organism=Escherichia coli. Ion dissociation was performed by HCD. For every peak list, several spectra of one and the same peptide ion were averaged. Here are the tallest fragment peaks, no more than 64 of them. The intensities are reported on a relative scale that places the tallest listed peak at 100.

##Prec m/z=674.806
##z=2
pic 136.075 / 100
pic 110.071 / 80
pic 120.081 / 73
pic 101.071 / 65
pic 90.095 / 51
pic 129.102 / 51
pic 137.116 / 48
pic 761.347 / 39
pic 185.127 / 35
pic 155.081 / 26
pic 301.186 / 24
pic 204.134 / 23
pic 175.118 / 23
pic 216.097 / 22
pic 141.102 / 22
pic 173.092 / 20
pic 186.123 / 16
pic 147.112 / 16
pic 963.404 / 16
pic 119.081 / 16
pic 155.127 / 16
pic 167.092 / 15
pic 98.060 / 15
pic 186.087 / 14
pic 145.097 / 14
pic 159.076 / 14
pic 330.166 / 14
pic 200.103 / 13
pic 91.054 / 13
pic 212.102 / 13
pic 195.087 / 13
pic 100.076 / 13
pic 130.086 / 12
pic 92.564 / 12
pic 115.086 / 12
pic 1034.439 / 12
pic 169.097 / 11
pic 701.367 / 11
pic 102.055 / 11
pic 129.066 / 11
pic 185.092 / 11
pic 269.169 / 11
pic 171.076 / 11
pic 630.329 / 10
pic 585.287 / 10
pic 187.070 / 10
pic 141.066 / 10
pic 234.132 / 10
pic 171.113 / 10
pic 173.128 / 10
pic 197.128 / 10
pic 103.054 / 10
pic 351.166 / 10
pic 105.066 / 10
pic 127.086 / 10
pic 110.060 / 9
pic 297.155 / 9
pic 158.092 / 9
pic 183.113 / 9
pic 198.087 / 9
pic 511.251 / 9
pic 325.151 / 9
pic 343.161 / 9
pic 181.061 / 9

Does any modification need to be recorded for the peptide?
Yes (a heavy SILAC label on R11).

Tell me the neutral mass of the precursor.
It is 1347.597 Da, since (m/z − 1.00728) × 2 gives that value.

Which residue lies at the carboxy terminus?
Arginine, i.e. R.

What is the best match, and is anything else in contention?
VSQASDSYYYR(+10) - confident

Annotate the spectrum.
Imm-Q 101.071
Imm-Y 136.075
b2-H2O 169.097
y1 185.127
b3-H2O 297.155
y3 511.251
y5 761.347
y7 963.404
y8 1034.439

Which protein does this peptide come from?
Protein ElaB (elaB, P0AEH5), residues 54 to 64.